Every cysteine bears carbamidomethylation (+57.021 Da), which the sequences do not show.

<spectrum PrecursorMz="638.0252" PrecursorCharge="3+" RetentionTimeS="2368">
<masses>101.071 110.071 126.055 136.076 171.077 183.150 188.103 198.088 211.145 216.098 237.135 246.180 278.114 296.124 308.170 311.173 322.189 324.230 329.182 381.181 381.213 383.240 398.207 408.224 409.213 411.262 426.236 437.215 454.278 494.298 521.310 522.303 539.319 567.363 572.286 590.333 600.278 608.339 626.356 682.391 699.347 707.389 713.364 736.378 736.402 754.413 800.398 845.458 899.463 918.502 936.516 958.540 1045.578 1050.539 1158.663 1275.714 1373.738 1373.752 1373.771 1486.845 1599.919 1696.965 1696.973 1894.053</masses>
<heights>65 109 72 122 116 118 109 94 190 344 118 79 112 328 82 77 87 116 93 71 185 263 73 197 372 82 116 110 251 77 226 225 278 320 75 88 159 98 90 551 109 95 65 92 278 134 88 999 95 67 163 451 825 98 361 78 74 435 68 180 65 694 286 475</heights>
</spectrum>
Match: QSPLISQLSLYDIAHVK - 99%
Formula: C87H142N22O26
Theoretical neutral mass: 1911.0466 Da
Error: +3.8 ppm
Matched intensity: 74%
Bonds covered: 14 of 16
Precursor neutral mass: 1911.054 Da
Interpreted peaks: 101.071 is a1 | 110.071 is Imm-H | 136.076 is Imm-Y | 183.150 is int PL-CO | 188.103 is a2 | 198.088 is b2-H2O | 211.145 is int PL | 216.098 is b2 | 237.135 is int HV | 246.180 is y2 | 296.124 is b3-NH3 | 308.170 is int AHV | 311.173 is int ISQ-H2O | 322.189 is int IAH | 324.230 is int PLI | 329.182 is int ISQ | 383.240 is y3 | 408.224 is b4-H2O | 409.213 is b4-NH3 | 411.262 is int SPLI | 426.236 is b4 | 437.215 is int DIAH | 454.278 is y4 | 521.310 is b5-H2O | 539.319 is b5 | 567.363 is y5 | 608.339 is b6-H2O | 626.356 is b6 | 682.391 is y6 | 736.402 is b7-H2O | 754.413 is b7 | 845.458 is y7 | 936.516 is b9-H2O | 958.540 is y8 | 1045.578 is y9 | 1158.663 is y10 | 1373.738 is y12 | 1486.845 is y13 | 1599.919 is y14 | 1696.965 is y15

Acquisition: Sample: Schistosoma haematobium. Adult/egg ES from 72 h serum-free Basch culture, tegument by freeze/thaw/vortex, SEA by urea/SDS lysis; OFFGEL fractionation (24 fractions) or in-solution trypsin digest; C18 nanoLC, TripleTOF 5600 DDA (IDA, top 20). Sample details: strain: Egyptian strain. Digestion was done with trypsin. The peptides were measured on TripleTOF 5600.